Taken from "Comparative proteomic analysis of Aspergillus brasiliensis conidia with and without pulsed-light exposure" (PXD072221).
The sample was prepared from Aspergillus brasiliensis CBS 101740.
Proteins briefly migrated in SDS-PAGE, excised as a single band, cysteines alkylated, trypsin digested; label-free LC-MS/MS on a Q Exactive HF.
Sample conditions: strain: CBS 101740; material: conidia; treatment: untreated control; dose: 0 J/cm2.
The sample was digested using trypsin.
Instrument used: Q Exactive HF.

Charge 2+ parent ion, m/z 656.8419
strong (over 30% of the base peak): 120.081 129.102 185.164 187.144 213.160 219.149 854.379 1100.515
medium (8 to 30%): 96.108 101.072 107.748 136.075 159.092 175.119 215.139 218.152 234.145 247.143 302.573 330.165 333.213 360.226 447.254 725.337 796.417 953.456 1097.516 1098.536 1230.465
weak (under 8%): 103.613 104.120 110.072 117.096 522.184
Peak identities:
234.145 → y2
333.213 → y3
447.254 → y4
725.337 → y6
854.379 → y7
953.456 → y8
1100.515 → y9
213.160 → b2
360.226 → b3
129.102 → y1-18
185.164 → a2
219.149 → int(FV-28)
247.143 → int(FV)
522.184 → int(EDYN)
120.081 → imm F
136.075 → imm Y
Ranking:
1. VIFVEDYNVSK | very high, 99%
Precursor error: -1.4 ppm
Explained intensity: 64%
Source protein: Alpha-1,4 glucan phosphorylase (ASPBRDRAFT_671154, A0A1L9UPZ3)
Location: 692-702
Organism: Aspergillus brasiliensis
Measured neutral mass: 1311.669 Da
Order not shown by the fragments: V1-I2, D6-Y7, S10-K11